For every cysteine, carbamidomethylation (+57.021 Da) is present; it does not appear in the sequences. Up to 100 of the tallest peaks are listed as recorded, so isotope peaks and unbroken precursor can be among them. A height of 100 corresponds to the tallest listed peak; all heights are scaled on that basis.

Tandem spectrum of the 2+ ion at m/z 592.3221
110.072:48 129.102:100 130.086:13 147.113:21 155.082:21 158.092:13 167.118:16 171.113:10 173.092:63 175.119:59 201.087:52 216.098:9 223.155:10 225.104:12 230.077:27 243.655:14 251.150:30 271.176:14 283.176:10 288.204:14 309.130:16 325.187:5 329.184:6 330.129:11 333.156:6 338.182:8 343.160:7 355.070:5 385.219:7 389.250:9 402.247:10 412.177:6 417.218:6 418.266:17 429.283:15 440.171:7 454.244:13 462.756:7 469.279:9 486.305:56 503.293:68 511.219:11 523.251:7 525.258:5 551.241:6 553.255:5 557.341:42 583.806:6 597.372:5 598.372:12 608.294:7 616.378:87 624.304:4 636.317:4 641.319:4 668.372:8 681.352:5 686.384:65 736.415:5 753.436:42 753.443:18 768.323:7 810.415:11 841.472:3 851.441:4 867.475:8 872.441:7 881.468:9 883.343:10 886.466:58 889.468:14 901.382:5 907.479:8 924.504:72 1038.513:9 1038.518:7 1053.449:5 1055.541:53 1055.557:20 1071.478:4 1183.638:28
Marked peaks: y5 616.378; y8 924.504; y4 503.293; y1 175.119; y9 1055.541; imm(H) 110.072; y6 753.436; prec 1183.638; internal GNH 309.130; y2 288.204; y2-NH3 271.176; y8-NH3++ 454.244; y1-NH3 158.092; y5-H2O 598.372; y3 402.247; y9-NH3 1038.513; y7 867.475; y8-NH3 907.479; internal MGNH 440.171; y3-NH3 385.219; y8++ 462.756; prec-NH3++ 583.806; internal LTN 329.184; b5-NH3 551.241; y6-NH3 736.415; b6 681.352
Putative IDs:
1) KMGNHLTNLR, probability 99%
Mods: none
Neutral mass: 1182.630 Da
Order not shown by the fragments: none

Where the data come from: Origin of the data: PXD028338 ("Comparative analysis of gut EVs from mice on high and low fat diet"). Sample species: Mus musculus. Sample conditions: material: small intestine-derived extracellular vesicles; treatment: high-fat diet; extract: ultracentrifugation and sucrose cushion EV pellet. The peptides come from proteins digested with trypsin. The peptides were measured on Q Exactive HF.